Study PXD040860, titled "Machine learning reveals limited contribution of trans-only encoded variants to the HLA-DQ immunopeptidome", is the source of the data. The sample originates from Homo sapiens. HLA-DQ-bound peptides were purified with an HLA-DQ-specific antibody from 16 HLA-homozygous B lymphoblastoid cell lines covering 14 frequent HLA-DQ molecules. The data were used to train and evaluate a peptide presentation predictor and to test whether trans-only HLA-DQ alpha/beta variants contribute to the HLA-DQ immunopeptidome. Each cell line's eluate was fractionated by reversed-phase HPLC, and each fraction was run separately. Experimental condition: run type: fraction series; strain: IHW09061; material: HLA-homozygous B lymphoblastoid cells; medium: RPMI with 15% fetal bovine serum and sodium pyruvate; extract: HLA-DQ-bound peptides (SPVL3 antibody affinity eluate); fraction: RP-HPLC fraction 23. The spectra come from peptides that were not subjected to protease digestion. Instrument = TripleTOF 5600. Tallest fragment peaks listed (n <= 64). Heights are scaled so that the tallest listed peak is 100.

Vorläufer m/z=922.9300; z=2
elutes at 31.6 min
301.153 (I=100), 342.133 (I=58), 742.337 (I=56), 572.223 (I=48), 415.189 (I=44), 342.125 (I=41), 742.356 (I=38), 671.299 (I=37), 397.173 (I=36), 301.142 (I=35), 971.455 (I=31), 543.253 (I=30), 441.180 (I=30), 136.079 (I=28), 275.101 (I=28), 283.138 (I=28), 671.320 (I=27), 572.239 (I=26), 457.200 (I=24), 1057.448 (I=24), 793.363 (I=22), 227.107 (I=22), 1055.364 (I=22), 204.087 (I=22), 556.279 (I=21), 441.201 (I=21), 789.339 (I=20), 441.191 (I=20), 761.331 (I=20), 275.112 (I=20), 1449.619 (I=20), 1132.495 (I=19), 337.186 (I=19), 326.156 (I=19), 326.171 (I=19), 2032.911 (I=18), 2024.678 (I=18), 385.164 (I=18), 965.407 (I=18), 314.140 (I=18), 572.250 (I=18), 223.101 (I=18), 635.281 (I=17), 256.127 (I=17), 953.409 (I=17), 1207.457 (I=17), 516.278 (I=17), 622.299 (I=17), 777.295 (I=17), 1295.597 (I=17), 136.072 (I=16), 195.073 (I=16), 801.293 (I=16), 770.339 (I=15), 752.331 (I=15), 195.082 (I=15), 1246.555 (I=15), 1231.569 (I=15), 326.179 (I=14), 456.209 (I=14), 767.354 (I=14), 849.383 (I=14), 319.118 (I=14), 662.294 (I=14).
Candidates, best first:
  DPEVMVAFQDVAQNPAN, 99%
Elemental formula: C79H121N21O28S | Explained intensity: 33% | Bond coverage: 10 of 16 | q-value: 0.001 | Observed mass: 1843.845 Da | Order not fixed by the main ion series: D1-E3, F8-D10, P15-N17
Explained peaks:
- 195.073: b2-H2O
- 283.138: y3-H2O
- 301.153: y3
- 314.140: a3
- 326.171: internal PEV
- 342.133: b3
- 415.189: y4
- 441.201: b4
- 543.253: y5
- 556.279: internal PEVMV
- 572.239: b5
- 671.299: b6
- 742.337: b7
- 1132.495: b10
- 1231.569: b11